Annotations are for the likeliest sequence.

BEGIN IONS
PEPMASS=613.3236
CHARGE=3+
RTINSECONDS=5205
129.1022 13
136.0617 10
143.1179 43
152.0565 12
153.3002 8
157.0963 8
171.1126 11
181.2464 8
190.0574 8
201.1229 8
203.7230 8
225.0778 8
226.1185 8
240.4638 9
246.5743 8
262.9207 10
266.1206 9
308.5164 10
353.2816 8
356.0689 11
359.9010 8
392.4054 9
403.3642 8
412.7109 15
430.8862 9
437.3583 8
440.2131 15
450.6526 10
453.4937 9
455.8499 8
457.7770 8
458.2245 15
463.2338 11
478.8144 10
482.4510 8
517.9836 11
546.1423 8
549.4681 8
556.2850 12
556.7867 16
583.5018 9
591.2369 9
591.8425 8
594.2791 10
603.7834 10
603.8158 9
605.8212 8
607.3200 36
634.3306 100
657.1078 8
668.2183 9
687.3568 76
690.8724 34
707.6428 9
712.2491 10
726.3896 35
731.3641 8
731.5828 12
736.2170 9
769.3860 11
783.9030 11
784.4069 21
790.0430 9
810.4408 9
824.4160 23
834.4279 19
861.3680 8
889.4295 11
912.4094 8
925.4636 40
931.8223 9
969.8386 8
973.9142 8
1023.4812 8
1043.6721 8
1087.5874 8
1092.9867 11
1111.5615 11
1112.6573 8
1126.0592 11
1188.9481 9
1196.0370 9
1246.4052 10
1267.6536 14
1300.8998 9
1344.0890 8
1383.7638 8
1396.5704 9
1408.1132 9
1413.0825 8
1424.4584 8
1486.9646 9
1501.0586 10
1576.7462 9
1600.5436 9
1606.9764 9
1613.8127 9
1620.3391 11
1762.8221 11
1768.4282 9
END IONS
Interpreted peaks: y11++ 634.3306, y5 687.3568, a2 143.1179, y7 925.4636, prec-H2O+++ 607.3200, y13++ 726.3896, y12++ 690.8724, y6 824.4160, y14++ isotope 784.4069, y15++ 834.4279, y9++ isotope 556.7867, b5-H2O 440.2131, b5 458.2245, y6++ 412.7109, y11 1267.6536, GV-CO internal 129.1022, y9++ 556.2850, y9 1111.5615, y14++ 783.9030, b2 171.1126, y7++ 463.2338, y10++ 605.8212, GV internal 157.0963, VT internal 201.1229
Assignment: GLTDAIGVSVTHPTWQR
Reliability: confident
Molecular formula: C81H128N24O25; Error: +0.4 ppm; Intensity explained: 46%; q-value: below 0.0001; Organism: Chlamydomonas reinhardtii; Measured neutral mass: 1836.949 Da

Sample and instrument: The sample derives from Chlamydomonas reinhardtii. Proteins were subjected to digestion with trypsin. Instrument for these spectra: Orbitrap Fusion.